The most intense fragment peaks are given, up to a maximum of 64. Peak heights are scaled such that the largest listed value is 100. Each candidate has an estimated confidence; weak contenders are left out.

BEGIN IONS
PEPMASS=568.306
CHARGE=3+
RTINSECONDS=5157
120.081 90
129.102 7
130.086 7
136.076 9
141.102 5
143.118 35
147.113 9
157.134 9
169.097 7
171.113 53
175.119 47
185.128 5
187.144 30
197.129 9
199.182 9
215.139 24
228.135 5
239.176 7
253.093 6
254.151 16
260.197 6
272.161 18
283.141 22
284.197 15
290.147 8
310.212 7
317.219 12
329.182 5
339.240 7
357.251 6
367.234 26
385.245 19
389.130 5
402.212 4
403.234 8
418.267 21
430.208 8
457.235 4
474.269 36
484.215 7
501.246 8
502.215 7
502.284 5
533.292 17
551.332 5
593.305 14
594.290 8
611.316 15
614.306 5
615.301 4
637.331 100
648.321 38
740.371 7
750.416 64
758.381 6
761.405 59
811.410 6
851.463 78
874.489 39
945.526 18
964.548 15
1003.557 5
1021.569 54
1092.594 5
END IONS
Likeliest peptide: VAGTPANFAIIDDTGLK
Confidence: very high, 99%
Lower-ranked matches: none close
Mods: none | Formula: C76H123N19O25 | Monoisotopic mass: 1701.8938 Da | Share of listed intensity explained: 46% | Cleavages seen: 13 of 16 | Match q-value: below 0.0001 | Protein match: Thioredoxin peroxidase (Pden_2756, A1B5P6) | Protein's organism: Paracoccus denitrificans | Measured neutral mass: 1701.896 Da | Order taken from the database: V1-A2, P5-N7
Interpreted peaks: {"147.113": "y1", "260.197": "y2", "317.219": "y3", "418.267": "y4", "533.292": "y5", "648.321": "y6", "761.405": "y7", "874.489": "y8", "945.526": "y9", "1092.594": "y10", "171.113": "b2", "228.135": "b3", "329.182": "b4", "611.316": "b7", "758.381": "b8", "129.102": "y1-H2O", "130.086": "y1-NH3", "593.305": "b7-H2O", "594.290": "b7-NH3", "740.371": "b8-H2O", "811.410": "b9-H2O", "143.118": "a2", "254.151": "TGL-H2O internal", "272.161": "TGL internal", "283.141": "PAN internal", "389.130": "DDTG internal", "430.208": "PANF internal", "501.246": "PANFA internal", "120.081": "F immonium"}
Apparently also in the isolation window: IGLTLYALDR (2+), giving y1 175.119, b3 284.197, y2 290.147, b4 385.245, y3 403.234, y4 474.269, y5 637.331, y6 750.416, y7 851.463, y8 964.548, y9 1021.569

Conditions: The biological source of the sample is Paracoccus denitrificans PD1222. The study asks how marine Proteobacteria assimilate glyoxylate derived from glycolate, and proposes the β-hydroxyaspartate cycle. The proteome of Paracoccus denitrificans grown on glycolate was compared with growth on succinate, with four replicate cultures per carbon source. The sample: strain: PD1222; material: cells; time: mid-exponential phase; extract: SDS lysate, tryptic peptides (SP3). Digested with trypsin. Run on Q Exactive.